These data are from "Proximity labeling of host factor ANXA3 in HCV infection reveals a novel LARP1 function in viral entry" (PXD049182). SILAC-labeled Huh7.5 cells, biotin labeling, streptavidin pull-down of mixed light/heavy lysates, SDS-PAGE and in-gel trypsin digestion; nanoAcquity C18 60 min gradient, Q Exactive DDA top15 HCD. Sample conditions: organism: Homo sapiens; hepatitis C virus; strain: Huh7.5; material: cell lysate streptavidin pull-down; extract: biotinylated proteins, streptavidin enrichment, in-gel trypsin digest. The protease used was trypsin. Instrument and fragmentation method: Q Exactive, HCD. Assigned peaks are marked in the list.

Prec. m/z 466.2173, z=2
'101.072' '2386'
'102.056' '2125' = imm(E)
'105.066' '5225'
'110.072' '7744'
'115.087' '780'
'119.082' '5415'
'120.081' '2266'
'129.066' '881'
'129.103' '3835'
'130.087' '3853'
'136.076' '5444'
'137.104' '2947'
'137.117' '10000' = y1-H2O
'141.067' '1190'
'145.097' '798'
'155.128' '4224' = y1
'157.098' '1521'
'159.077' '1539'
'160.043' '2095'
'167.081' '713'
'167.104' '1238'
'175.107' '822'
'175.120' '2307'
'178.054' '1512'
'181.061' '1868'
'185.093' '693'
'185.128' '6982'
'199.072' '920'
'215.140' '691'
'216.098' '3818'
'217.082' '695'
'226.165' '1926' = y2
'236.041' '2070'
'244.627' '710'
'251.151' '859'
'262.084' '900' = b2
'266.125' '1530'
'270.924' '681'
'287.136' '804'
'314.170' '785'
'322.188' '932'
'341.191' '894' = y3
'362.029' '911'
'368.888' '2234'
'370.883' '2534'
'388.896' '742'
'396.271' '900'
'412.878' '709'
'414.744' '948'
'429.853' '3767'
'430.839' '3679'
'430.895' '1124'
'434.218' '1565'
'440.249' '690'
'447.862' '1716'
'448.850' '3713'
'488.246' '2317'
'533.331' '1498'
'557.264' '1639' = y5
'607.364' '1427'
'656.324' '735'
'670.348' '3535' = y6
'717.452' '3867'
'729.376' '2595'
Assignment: TC[Carbamidomethyl]LSEDAK[Label:13C(6)15N(2)] - likely